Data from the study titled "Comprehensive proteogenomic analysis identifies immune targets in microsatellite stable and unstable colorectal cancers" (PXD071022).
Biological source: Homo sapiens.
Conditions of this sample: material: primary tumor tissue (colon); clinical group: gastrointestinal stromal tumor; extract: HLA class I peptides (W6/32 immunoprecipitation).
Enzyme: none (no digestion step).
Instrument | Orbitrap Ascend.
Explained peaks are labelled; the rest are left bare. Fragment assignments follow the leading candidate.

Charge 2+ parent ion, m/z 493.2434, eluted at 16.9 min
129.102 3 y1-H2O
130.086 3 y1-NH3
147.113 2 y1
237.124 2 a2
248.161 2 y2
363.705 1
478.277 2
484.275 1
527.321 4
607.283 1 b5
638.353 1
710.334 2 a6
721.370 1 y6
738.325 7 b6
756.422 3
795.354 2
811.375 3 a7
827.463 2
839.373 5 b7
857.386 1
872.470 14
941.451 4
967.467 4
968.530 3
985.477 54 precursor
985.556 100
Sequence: TYREGMTK
Assignment confidence: 0.90
Modified residues: none
Monoisotopic mass: 984.4699 Da
Mass error: +2.4 ppm
Share of listed intensity explained: 37%
Cleavages seen: 4 of 7
Observed mass: 984.472 Da